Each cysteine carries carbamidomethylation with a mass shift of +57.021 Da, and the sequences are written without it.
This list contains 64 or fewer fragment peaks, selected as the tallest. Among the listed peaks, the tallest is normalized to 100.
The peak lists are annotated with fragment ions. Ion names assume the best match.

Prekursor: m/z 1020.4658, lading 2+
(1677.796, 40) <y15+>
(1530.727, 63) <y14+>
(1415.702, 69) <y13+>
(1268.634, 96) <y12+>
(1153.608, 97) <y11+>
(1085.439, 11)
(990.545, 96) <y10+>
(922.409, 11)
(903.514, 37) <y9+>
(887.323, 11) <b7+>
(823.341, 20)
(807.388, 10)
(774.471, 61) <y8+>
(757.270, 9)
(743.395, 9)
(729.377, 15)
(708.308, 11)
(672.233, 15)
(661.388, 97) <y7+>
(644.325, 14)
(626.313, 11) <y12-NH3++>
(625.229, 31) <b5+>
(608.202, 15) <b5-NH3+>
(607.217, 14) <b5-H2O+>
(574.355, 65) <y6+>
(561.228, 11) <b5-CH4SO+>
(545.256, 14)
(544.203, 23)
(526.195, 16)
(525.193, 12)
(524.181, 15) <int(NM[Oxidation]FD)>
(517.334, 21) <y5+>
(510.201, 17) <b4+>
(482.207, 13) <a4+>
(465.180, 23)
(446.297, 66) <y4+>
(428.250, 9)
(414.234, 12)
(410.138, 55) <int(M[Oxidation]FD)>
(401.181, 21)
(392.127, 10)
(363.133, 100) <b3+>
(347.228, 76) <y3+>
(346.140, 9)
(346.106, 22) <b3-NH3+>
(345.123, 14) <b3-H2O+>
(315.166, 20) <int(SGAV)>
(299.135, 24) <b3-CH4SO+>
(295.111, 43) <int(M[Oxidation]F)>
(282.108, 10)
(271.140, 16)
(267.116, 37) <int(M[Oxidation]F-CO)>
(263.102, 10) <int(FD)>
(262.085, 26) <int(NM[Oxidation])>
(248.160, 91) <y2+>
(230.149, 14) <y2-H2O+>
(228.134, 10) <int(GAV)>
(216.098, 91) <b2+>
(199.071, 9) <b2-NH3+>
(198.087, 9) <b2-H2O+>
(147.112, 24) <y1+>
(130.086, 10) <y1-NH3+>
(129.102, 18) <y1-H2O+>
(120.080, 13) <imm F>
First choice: TNM[Oxidation]FDFDYSELSGAVVTK
Confidence: 0.99
Competing matches: -
Modifications: oxidation on M3
Theoretical neutral mass: 2038.9194 Da
Precursor error: -1.1 ppm
Intensity explained: 85%
Backbone bonds with an ion: 16 of 17
From protein: SusC/RagA family protein (CUB97_06180, A0A2M8M9J5)
Species: Prevotella intermedia
Order not shown by the fragments: T1-N2

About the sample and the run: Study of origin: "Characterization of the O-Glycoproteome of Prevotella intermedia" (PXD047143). Organism: Prevotella intermedia ATCC 25611 = DSM 20706. Digestion enzyme: trypsin. Data acquired on Orbitrap Fusion Lumos.